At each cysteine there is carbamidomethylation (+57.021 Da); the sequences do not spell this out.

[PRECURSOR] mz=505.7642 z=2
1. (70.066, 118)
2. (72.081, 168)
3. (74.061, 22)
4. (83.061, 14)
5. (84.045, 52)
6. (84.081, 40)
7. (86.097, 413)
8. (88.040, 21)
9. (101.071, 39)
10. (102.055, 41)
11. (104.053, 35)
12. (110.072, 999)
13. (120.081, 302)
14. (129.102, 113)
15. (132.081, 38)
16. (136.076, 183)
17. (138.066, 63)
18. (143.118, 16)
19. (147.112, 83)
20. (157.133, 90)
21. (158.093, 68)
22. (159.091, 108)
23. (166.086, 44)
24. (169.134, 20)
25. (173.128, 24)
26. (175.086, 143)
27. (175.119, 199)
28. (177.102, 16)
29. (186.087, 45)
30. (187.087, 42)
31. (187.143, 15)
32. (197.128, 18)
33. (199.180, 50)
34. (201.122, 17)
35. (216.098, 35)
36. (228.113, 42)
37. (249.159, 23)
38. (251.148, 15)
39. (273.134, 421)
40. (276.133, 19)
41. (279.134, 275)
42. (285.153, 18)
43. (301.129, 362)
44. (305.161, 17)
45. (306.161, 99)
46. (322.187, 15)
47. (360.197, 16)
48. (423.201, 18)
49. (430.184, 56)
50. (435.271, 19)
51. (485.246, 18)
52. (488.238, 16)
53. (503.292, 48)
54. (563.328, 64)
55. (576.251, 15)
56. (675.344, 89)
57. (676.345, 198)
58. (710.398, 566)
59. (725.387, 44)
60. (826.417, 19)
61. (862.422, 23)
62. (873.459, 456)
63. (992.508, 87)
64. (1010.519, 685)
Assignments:
175.12  y1
322.19  y2
435.27  y3
563.33  y4
710.40  y5
873.46  y6
301.13  b2
576.25  b4
158.09  y1-NH3
305.16  y2-NH3
430.18  b3-H2O
273.13  a2
1010.52  prec
276.13  internal FQ
84.05  imm Q-NH3
86.10  imm L/I
101.07  imm Q
110.07  imm H
120.08  imm F
136.08  imm Y
Candidate sequences:
* HYFQLFR | firm
Elemental formula: C50H67N13O10
Precursor error: +0.5 ppm
Explained intensity: 67%
Measured neutral mass: 1009.514 Da

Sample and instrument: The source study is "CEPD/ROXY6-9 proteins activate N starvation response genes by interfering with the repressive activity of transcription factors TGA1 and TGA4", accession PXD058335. The biological source of the sample is Arabidopsis thaliana. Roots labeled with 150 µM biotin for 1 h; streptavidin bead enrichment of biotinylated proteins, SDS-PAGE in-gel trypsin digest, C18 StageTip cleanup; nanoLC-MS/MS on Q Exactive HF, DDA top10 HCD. Conditions of this sample: strain: Col-0; material: root; treatment: biotin 150 µM, 1 h; extract: streptavidin pull-down of biotinylated proteins. The proteins underwent trypsin digestion. Data were collected on Q Exactive HF. Fragments with a clear isotope pattern were recalculated as singly charged ions.